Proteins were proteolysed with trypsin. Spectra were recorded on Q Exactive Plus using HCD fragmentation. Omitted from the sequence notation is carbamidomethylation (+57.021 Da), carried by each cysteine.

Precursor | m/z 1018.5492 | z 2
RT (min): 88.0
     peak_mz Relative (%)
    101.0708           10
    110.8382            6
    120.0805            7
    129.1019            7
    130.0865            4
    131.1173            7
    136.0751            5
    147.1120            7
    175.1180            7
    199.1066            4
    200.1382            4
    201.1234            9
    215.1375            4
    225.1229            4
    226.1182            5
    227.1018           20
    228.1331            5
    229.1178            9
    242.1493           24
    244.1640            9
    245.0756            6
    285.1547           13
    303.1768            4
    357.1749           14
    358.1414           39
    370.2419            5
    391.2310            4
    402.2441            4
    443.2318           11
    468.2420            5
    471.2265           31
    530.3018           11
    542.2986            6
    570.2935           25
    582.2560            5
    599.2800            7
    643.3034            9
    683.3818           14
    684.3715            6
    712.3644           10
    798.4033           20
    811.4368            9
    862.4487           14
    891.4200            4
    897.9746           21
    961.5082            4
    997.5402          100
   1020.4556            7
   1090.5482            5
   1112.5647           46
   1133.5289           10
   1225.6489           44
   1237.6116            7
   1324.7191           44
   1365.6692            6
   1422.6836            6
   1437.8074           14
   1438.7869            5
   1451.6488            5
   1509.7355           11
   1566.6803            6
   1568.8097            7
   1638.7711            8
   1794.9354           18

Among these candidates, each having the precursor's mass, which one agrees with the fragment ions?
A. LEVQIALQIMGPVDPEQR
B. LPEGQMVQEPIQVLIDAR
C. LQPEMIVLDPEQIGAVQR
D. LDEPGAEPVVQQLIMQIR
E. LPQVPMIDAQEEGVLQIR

Option: C; peptide: LQPEMIVLDPEQIGAVQR.

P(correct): 0.99
Peak annotations:
175.1180 → y1
303.1768 → y2
402.2441 → y3
530.3018 → y5
997.5402 → y9
1112.5647 → y10
1225.6489 → y11
1324.7191 → y12
1437.8074 → y13
1794.9354 → y16
897.9746 → y16^2+
242.1493 → b2
468.2420 → b4
599.2800 → b5
712.3644 → b6
811.4368 → b7
225.1229 → b2-NH3
582.2560 → b5-NH3
684.3715 → a6
199.1066 → int. PE-CO
200.1382 → int. VQ-CO
201.1234 → int. LD-CO
226.1182 → int. QP
227.1018 → int. PE
228.1331 → int. VQ
229.1178 → int. LD
358.1414 → int. PEM
471.2265 → int. PEMI
570.2935 → int. PEMIV
683.3818 → int. PEMIVL
101.0708 → imm. Q
Apparently also in the isolation window: VANIESGGAFEVSSAEDILK (2+), giving y1 147.1120, b3 285.1547, y8 862.4487, y15 1509.7355, y16 1638.7711